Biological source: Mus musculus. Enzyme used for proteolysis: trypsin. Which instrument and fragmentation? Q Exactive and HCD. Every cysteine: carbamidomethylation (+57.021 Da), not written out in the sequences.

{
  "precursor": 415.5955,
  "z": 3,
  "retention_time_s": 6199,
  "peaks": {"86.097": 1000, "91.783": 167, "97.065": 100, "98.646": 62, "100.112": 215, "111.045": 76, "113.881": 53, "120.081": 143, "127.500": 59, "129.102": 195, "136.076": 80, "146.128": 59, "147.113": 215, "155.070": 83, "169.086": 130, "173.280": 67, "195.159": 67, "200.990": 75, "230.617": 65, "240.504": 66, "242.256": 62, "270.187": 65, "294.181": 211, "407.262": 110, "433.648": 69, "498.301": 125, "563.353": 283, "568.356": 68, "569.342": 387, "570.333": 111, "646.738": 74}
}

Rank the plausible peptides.
LRVEALGVIFK (confident)

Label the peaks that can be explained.
L/I immonium 86.10
F immonium 120.08
y1-H2O 129.10
y1 147.11
y2 294.18
y3 407.26
b4 498.30
y5 563.35
b5 569.34

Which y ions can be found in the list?
y1, y2, y3 and y5.